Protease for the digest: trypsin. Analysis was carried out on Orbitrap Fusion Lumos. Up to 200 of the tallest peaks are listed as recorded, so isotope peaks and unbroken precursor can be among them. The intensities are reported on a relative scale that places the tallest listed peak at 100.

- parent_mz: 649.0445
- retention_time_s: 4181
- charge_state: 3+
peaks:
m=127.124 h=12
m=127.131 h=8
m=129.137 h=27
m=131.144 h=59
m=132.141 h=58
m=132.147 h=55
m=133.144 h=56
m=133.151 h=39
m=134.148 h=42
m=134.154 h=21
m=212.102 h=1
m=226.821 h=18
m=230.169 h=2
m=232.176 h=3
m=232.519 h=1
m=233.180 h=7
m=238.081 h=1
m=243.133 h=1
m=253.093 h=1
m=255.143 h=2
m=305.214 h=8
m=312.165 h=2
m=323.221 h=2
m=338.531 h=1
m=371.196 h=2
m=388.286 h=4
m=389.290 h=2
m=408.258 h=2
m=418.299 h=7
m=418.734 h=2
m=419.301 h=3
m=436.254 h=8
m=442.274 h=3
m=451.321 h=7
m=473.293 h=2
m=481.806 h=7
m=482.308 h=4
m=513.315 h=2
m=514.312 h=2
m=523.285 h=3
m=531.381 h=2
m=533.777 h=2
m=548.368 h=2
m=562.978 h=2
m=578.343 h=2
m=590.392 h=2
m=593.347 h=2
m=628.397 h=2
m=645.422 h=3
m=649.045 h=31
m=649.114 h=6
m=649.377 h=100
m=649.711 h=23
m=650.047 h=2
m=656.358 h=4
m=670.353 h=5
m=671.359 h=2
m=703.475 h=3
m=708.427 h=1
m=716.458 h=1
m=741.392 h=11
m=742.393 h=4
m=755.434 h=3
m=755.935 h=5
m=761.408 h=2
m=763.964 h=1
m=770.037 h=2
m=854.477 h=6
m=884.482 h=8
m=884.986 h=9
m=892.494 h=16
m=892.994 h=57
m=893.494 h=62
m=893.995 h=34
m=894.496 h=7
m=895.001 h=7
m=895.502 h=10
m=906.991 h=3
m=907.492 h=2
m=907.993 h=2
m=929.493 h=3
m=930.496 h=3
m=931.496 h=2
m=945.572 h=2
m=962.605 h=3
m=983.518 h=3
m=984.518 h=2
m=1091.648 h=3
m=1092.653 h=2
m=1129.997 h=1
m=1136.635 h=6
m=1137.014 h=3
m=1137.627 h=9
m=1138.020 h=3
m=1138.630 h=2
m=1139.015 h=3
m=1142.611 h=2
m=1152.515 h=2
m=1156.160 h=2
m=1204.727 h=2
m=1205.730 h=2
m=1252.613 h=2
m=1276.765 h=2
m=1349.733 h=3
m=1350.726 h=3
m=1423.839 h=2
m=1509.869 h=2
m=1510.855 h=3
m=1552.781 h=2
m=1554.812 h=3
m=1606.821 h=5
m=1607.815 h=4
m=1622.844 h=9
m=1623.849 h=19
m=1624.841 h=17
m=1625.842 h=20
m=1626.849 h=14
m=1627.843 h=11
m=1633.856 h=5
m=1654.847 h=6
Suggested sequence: [TMTpro]-MSFALENQLK[TMTpro]R (confidence 99%)
Matched intensity: 45%; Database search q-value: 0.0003; Observed mass: 1944.112 Da; Residues whose order the peaks leave open: N7-R11
Annotation: 131.144 (reporter ion), 132.141 (reporter ion), 133.144 (reporter ion), 132.147 (reporter ion), 134.148 (reporter ion), 133.151 (reporter ion), 649.045 (p+++), 129.137 (reporter ion), 134.154 (reporter ion), 127.124 (reporter ion), 741.392 (b4), 127.131 (reporter ion), 436.254 (b1), 305.214 (cleaved tag), 481.806 (y5++), 854.477 (b5), 755.935 (y10++ 13C), 670.353 (b3), 742.393 (b4 13C), 482.308 (y5++ 13C), 523.285 (b2), 983.518 (b6), 962.605 (y5), 755.434 (y10++), 703.475 (y3-NH3), 1091.648 (y6), 671.359 (b3 13C), 1092.653 (y6 13C), 1204.727 (y7), 590.392 (y2-NH3), 984.518 (b6 13C), 408.258 (a1), 473.293 (y5-NH3++), 1509.869 (y10), 945.572 (y5-NH3), 1205.730 (y7 13C)